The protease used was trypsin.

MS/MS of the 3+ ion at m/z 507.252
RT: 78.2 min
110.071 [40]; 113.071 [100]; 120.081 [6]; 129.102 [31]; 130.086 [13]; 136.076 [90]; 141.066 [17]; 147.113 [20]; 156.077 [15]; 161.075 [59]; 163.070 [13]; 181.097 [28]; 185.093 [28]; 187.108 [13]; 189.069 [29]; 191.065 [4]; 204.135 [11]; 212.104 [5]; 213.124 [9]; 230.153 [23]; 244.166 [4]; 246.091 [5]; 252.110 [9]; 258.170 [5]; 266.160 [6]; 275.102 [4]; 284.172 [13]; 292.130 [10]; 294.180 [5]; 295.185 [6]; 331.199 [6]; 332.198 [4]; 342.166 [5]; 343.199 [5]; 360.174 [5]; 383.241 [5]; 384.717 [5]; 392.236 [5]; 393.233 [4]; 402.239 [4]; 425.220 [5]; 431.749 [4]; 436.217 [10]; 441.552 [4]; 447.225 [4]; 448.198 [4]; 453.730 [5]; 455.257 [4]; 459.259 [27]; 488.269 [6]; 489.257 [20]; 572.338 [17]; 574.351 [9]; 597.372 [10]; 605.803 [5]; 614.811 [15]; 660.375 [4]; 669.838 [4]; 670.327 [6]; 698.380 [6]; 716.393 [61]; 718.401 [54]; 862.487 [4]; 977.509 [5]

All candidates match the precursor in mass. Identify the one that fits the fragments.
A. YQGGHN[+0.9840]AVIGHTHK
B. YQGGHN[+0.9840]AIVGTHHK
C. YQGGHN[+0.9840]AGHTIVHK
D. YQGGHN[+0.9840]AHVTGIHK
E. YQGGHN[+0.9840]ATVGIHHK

C: YQGGHN[+0.9840]AGHTIVHK. Matched ions (b and y): 8 for A, 8 for B, 10 for C, 8 for D and 8 for E.

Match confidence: firm
Assignments:
imm. Y: 136.076
imm. H: 110.071
y1-H2O: 129.102
y1: 147.113
y9++: 489.257
y12++: 614.811
y1-NH3: 130.086
y2: 284.172
b2: 292.130
y5: 597.372
internal GGH: 252.110
y13-NH3++: 670.327
y2-H2O: 266.160
y9: 977.509
y3: 383.241
y12-H2O++: 605.803
b2-NH3: 275.102
y8: 862.487
y8++: 431.749
y13-H2O++: 669.838